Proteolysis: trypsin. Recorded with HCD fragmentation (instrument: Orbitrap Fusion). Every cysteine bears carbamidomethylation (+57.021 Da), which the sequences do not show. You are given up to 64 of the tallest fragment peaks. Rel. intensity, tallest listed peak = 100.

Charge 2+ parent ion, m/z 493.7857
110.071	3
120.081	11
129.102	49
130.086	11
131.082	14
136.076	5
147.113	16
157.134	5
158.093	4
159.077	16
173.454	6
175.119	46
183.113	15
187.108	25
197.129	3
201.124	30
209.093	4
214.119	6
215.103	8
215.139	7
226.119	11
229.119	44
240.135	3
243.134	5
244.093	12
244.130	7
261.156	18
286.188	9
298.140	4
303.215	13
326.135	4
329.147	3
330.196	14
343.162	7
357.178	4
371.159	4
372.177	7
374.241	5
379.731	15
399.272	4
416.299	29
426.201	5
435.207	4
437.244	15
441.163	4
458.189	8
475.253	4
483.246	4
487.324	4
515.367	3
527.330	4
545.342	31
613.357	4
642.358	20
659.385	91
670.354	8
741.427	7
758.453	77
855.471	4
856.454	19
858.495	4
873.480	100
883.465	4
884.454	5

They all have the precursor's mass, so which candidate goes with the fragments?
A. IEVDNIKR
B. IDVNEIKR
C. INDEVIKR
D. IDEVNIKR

B

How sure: 0.99
Peak assignments: 158.093 [y1-17], 175.119 [y1], 187.108 [int. DV-28], 201.124 [a2], 214.119 [int. VN], 215.103 [int. DV], 215.139 [int. EI-28], 229.119 [b2], 243.134 [int. EI], 244.093 [int. NE], 286.188 [y2-17], 303.215 [y2], 329.147 [int. DVN], 330.196 [y5(2+)], 343.162 [int. VNE], 357.178 [int. NEI], 379.731 [y6(2+)], 399.272 [y3-17], 416.299 [y3], 437.244 [y7(2+)], 458.189 [int. DVNE], 527.330 [y4-18], 545.342 [y4], 642.358 [y5-17], 659.385 [y5], 741.427 [y6-17], 758.453 [y6], 855.471 [y7-18], 856.454 [y7-17], 873.480 [y7]
Looks chimeric with: KEELLLNK (2+), giving 147.113 [y1], 261.156 [y2], 374.241 [y3], 487.324 [y4], 613.357 [b5], 858.495 [y7]